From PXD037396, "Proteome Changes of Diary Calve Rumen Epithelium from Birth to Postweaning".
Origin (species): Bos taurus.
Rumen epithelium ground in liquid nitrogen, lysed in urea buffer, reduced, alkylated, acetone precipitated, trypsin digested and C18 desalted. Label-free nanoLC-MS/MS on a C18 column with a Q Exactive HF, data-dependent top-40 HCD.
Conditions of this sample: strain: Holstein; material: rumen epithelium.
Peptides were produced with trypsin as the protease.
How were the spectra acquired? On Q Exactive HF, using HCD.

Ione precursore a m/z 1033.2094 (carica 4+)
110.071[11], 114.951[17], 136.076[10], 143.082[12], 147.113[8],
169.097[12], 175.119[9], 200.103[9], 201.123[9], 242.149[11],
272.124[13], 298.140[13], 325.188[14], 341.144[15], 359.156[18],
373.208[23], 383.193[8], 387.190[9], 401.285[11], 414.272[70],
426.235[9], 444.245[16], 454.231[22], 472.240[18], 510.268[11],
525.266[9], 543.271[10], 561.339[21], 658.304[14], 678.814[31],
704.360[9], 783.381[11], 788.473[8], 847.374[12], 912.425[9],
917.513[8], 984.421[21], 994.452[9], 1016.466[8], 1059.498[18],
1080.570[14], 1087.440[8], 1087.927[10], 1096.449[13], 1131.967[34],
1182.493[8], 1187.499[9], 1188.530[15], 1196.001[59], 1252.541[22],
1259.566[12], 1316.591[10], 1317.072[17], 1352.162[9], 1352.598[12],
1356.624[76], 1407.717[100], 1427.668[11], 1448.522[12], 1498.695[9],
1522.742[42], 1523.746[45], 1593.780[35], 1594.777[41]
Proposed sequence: C[Pyro-carbamidomethyl]SDYDSDGSHDLIGTFHTSLAQLQAAPAEFEC[Carbamidomethyl]IHPEK, probability 30% or other, probability 70%
Measured neutral mass: 4128.808 Da
Peak labels:
- 147.113: y1
- 373.208: y3
- 510.268: y4
- 783.381: y6
- 912.425: y7
- 1059.498: y8
- 1188.530: y9
- 1259.566: y10
- 1356.624: y11
- 678.814: y11^2+
- 1427.668: y12
- 1498.695: y13
- 1448.522: b13
- 1096.449: b20^2+
- 1131.967: b21^2+
- 1196.001: b22^2+
- 1252.541: b23^2+
- 383.193: y6-H2O^2+
- 1087.440: b20-H2O^2+
- 1187.499: b22-NH3^2+
- 298.140: internal PAE
- 110.071: immonium H
- 136.076: immonium Y